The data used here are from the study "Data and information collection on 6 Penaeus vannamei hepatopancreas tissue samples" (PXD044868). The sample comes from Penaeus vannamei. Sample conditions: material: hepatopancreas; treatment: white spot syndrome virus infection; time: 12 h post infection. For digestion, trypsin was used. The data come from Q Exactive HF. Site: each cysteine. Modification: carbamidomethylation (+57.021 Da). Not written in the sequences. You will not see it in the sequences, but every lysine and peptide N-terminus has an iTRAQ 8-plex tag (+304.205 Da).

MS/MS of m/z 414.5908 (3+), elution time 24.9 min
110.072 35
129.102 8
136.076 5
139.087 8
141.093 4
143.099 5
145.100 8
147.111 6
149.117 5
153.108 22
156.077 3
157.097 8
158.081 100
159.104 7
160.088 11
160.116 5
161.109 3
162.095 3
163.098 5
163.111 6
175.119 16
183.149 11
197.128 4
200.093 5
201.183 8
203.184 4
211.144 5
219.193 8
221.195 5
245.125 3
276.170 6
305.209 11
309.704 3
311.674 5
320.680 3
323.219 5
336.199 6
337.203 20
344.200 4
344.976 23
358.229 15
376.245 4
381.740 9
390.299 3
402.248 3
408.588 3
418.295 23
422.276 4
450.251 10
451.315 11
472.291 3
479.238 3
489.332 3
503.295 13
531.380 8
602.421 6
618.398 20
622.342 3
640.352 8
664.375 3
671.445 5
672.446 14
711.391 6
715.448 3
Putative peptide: IIAHTQVR
Match probability: 99%
PTMs: only the fixed ones
Molecular formula: C48[13C]7H96N17[15N]O14
Theoretical neutral mass: 1240.7559 Da
Error: -4.3 ppm
Bond coverage: 6 of 7
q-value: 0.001
Protein match: Ribosomal protein L3 (C7M84_022333, A0A3R7PW55)
Position in protein: 162-169
Species: Penaeus vannamei
Precursor neutral mass: 1240.751 Da
Marked peaks:
- 175.119: y1
- 402.248: y3
- 503.295: y4
- 640.352: y5
- 320.680: y5^2
- 711.391: y6
- 418.295: b1
- 531.380: b2
- 602.421: b3
- 622.342: y5-H2O
- 311.674: y5-H2O^2
- 390.299: a1
- 408.588: precursor-H2O^3
- 110.072: immonium H